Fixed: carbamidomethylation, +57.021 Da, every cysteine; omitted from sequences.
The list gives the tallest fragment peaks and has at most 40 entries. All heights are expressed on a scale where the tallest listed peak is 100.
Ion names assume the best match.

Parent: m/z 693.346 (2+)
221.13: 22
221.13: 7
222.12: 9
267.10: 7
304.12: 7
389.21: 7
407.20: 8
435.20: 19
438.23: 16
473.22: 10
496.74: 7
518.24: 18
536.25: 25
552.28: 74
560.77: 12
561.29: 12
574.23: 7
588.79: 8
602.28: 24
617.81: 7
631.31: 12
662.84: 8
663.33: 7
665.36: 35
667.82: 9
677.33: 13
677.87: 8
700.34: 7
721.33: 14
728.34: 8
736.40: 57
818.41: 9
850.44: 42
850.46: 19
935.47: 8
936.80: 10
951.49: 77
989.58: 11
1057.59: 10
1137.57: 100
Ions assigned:
y3 +YQK 438.23
y4 +N 552.28
y5 +I 665.36
y6 +A 736.40
y7 +N 850.44
y8 +T 951.49
y9 +W 1137.57
b3 +TFW 435.20
b4 +T 536.25
b6 +NA 721.33
y9-NH3²⁺ 560.77
b4-H2O 518.24
a2 221.13
a3 407.20
internal-WTNA 473.22
Proposed sequence: TFWTNAINYQK
Probability: 0.99
Other possibilities: none
PTMs: none | Explained intensity: 68% | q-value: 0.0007 | Observed mass: 1384.677 Da | Termini: one end was not made by the enzyme | Residues the ladder does not order: T1-F2, Y9-K11

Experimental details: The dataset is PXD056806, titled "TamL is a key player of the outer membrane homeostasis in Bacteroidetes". The biological material was derived from Flavobacterium johnsoniae. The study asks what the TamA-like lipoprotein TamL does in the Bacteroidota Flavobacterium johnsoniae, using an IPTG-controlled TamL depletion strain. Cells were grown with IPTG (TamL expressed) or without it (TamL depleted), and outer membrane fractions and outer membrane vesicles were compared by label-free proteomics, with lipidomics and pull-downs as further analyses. The protease used was trypsin. What were the spectra measured on? timsTOF Pro.